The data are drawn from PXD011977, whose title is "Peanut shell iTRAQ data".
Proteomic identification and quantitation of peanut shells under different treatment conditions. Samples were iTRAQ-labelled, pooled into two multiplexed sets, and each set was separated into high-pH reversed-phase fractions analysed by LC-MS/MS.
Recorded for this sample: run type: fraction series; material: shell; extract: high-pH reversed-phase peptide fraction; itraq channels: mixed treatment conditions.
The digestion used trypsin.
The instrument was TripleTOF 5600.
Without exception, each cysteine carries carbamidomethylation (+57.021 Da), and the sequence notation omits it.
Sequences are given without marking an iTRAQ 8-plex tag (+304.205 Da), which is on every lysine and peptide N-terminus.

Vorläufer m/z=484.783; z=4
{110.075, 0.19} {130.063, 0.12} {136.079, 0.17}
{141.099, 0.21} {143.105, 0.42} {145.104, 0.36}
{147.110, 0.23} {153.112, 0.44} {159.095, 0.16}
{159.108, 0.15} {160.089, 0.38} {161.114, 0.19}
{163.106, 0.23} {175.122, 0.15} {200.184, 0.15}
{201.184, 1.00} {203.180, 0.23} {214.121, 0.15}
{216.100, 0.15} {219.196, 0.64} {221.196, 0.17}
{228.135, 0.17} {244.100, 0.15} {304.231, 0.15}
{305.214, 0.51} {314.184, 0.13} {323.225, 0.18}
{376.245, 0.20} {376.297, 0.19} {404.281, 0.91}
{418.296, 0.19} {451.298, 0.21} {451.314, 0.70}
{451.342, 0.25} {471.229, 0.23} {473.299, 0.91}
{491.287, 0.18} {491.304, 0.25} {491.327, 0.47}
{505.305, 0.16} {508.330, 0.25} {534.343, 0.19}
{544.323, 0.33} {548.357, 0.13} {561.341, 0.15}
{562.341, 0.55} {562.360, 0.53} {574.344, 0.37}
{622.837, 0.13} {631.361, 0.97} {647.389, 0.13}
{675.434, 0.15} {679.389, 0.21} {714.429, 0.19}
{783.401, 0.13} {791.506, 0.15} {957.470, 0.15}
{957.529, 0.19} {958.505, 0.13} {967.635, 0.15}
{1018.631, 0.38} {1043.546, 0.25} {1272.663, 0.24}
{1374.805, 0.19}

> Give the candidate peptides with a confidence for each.
VSALNEARPGSVK
Match probability: 99%

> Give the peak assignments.
| m/z | ion |
|---|---|
| 305.214 | whole tag |
| 404.281 | b1 |
| 451.314 | y1 |
| 471.229 | int. NEAR |
| 473.299 | b2-H2O |
| 491.304 | b2 |
| 562.341 | b3 |
| 574.344 | y8²⁺ |
| 622.837 | y9-NH3²⁺ |
| 631.361 | y9²⁺ |
| 675.434 | b4 |
| 679.389 | y10-NH3²⁺ |
| 714.429 | y11-H2O²⁺ |
| 791.506 | y5 |
| 1018.631 | y7 |
| 1374.805 | y10 |

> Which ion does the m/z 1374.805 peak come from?
At m/z 1374.805: y10, corresponding to the last 10 residues (LNEARPGSVK), charge 1+.

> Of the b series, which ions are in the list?
b1, b2, b3 and b4.

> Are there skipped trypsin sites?
The peptide contains none.

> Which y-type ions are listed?
y1, y5, y7, y8, y9 and y10.